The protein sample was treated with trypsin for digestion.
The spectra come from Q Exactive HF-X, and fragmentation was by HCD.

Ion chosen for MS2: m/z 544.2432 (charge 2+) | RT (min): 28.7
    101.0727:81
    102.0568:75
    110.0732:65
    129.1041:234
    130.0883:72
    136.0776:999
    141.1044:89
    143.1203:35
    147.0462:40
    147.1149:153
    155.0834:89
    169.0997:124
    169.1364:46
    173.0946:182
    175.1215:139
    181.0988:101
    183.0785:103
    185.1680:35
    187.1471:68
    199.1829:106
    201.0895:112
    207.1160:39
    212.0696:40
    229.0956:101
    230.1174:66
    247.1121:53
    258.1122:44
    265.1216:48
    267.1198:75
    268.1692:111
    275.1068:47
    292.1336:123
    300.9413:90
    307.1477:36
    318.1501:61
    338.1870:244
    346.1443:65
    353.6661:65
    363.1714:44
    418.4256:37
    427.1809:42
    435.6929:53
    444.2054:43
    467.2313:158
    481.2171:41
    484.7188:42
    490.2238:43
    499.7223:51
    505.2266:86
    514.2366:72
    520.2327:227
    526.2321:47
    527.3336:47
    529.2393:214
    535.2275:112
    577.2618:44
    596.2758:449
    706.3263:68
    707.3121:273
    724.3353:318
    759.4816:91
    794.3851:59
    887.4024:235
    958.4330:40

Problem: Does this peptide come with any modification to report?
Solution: Nope.

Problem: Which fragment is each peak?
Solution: 101.0727 imm. Q, 102.0568 a1, 136.0776 imm. Y, 173.0946 a2, 175.1215 y1, 183.0785 b2-H2O, 201.0895 b2, 230.1174 internal-QE-CO, 258.1122 internal-QE, 292.1336 internal-YQ, 338.1870 y2, 346.1443 b3-H2O, 353.6661 y5-H2O++, 363.1714 internal-AYQ, 435.6929 y6-NH3++, 444.2054 y6++, 467.2313 y3, 596.2758 y4, 706.3263 y5-H2O, 707.3121 y5-NH3, 724.3353 y5, 887.4024 y6, 958.4330 y7

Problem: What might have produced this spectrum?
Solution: EAYQEEYR (99%)

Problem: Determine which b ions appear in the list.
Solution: b2.

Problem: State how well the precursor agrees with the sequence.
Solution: A theoretical m/z of 544.2382 puts the error at +9.2 ppm.

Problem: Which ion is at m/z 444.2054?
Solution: m/z 444.2054 is identified as y6++, representing the last 6 residues (YQEEYR), charge 2+.